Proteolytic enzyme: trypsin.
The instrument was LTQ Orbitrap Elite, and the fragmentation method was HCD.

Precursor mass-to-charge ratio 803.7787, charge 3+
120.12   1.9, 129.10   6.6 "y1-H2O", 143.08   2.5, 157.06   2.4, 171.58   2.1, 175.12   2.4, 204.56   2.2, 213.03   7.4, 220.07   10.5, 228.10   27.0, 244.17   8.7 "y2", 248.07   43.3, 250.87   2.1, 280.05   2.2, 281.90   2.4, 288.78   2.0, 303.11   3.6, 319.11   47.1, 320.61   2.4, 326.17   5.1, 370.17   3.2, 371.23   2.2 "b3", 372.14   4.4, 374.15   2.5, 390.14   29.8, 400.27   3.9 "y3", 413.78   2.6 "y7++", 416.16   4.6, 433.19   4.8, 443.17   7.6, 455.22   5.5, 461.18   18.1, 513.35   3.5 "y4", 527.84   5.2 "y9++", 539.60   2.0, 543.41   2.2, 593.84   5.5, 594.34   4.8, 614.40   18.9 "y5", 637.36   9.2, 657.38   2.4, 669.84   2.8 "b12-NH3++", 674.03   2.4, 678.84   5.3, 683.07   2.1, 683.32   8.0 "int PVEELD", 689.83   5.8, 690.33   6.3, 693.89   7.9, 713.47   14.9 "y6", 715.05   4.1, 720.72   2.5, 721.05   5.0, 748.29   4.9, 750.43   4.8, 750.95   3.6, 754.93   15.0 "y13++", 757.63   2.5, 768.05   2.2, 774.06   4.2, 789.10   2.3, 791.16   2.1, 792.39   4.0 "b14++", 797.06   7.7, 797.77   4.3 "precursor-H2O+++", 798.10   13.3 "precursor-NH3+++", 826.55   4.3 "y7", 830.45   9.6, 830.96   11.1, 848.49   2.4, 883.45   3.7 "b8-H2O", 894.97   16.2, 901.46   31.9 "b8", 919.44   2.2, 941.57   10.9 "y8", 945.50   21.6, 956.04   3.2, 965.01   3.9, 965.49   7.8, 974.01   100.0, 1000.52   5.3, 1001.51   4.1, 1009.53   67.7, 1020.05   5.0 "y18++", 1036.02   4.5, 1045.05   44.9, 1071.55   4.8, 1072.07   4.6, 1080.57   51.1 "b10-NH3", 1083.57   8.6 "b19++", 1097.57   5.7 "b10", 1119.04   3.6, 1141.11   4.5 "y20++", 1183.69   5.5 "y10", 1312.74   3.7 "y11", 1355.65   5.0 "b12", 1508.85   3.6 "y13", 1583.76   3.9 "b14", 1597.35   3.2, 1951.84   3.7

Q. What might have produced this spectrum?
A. KIEEQSSVPVEELDLVTLRPK, high, 99%